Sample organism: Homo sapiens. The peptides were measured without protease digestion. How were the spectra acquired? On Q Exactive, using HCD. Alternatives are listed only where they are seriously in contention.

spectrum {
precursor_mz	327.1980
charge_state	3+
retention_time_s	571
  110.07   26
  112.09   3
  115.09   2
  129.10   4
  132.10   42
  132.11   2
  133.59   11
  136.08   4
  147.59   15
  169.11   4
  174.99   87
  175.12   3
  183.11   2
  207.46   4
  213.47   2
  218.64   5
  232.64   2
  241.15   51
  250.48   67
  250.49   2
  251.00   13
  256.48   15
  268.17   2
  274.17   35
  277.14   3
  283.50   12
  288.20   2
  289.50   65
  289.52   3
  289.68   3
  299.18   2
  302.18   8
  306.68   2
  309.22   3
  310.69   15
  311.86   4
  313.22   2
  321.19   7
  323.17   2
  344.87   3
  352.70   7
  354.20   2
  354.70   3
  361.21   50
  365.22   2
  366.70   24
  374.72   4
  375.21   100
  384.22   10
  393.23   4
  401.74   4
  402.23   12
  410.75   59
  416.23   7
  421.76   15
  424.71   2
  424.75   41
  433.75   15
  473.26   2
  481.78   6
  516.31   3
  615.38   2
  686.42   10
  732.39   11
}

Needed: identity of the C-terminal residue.
Leucine or isoleucine, L/I.

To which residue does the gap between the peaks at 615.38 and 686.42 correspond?
The match is alanine (A): gap 71.04, residue mass 71.04.

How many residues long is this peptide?
Its length is 8 residues.

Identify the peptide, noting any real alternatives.
HRAVREVL
Est. probability: 0.99

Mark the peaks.
375.21 -> b6(2+) | 132.10 -> y1 | 424.75 -> b7(2+) | 110.07 -> imm(H) | 366.70 -> b6-NH3(2+) | 147.59 -> b2(2+) | 310.69 -> b5(2+) | 421.76 -> y7(2+) | 732.39 -> b6-NH3 | 686.42 -> y6 | 302.18 -> b5-NH3(2+) | 416.23 -> b7-NH3(2+) | 321.19 -> precursor-H2O(3+) | 112.09 -> imm(R-NH3) | 516.31 -> y4 | 277.14 -> b2-NH3 | 183.11 -> b3(2+) | 615.38 -> y5 | 232.64 -> b4(2+)

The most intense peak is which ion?
The peak at m/z 375.21 is b6(2+): the first 6 residues (HRAVRE), charge 2+.

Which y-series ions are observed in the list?
y1, y4, y5, y6 and y7.

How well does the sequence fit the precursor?
The mass error is -0.1 ppm, as the calculated m/z is 327.1980.

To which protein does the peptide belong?
FERM domain-containing protein 8 (FRMD8, Q9BZ67), residues 58 to 65.